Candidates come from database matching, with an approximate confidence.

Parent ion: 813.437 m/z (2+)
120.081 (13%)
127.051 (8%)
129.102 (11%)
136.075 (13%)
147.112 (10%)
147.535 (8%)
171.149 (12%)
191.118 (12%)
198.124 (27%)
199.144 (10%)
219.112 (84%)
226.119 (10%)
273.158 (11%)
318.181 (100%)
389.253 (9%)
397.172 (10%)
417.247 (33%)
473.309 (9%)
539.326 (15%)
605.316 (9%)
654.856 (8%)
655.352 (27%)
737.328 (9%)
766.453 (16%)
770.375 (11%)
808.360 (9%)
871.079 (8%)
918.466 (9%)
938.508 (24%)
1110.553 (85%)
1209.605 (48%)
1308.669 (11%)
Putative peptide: AFVVVGDGDGHVGLGVK - confident, 99%
Modifications: none
Chemical formula: C73H116N20O22
Share of listed intensity explained: 74%
Backbone bonds with an ion: 8 of 16
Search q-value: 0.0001
Observed mass: 1624.859 Da
Peak identities: 120.081 [imm F], 129.102 [y1-18], 147.112 [y1], 171.149 [VV-28 internal], 191.118 [a2], 199.144 [VV internal], 219.112 [b2], 318.181 [b3], 389.253 [a4], 417.247 [b4], 473.309 [y5], 605.316 [y13^2], 654.856 [y14^2], 766.453 [y8], 938.508 [y10], 1110.553 [y12], 1209.605 [y13], 1308.669 [y14]

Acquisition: Protease: trypsin. Instrument | Q Exactive.